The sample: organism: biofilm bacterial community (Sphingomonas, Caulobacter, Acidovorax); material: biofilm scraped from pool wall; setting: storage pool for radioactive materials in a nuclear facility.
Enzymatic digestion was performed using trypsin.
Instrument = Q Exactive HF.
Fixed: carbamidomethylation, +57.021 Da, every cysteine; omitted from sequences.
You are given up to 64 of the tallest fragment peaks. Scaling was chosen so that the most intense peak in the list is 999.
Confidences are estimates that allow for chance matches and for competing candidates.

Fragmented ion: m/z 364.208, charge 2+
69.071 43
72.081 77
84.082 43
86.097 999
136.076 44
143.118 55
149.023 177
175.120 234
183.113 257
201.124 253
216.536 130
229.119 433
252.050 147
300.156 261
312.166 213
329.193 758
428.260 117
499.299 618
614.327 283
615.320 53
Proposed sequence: LDAVPGR
Confidence in the match: 99%
Alternatives: none
Modified residues: none; Formula: C31H54N10O10; Monoisotopic mass: 726.4024 Da; Matched intensity: 82%; Backbone bonds with an ion: 5 of 6; Observed mass: 726.401 Da; Order not fixed by the main ion series: P5-G6
Peak identities:
mz,ion
72.081,V immonium
86.097,L/I immonium
175.120,y1
201.124,a2
229.119,b2
300.156,b3
312.166,y3-NH3
329.193,y3
428.260,y4
499.299,y5
614.327,y6